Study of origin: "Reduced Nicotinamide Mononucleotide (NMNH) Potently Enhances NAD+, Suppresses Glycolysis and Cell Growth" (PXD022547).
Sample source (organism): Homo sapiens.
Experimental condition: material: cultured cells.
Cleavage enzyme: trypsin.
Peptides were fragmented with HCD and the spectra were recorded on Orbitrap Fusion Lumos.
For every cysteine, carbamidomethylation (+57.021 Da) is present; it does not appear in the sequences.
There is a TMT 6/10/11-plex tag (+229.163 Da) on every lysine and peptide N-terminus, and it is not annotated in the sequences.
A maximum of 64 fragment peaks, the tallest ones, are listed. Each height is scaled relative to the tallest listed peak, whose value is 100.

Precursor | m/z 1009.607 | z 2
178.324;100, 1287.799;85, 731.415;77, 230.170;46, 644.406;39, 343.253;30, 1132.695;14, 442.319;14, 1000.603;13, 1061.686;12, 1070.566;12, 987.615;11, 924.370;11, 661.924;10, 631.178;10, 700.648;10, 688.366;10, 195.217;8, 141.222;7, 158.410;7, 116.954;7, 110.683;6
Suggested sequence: LVSSDPEINTKK, fairly high, 90%
Modifications: only the fixed ones
Chemical formula: C81[13C]12H159N18[15N]3O27
Theoretical neutral mass: 2017.2028 Da
Cleavages seen: 3 of 11
From protein: Nuclear migration protein nudC (NUDC, Q9Y266)
Residues: 257-268
Organism: Homo sapiens
Observed mass: 2017.199 Da
Fragment ions:
mz,ion
230.17,cleaved tag
343.25,b1
442.32,b2
644.41,y7²⁺
731.42,b5
1000.60,precursor-H2O²⁺
1287.80,y7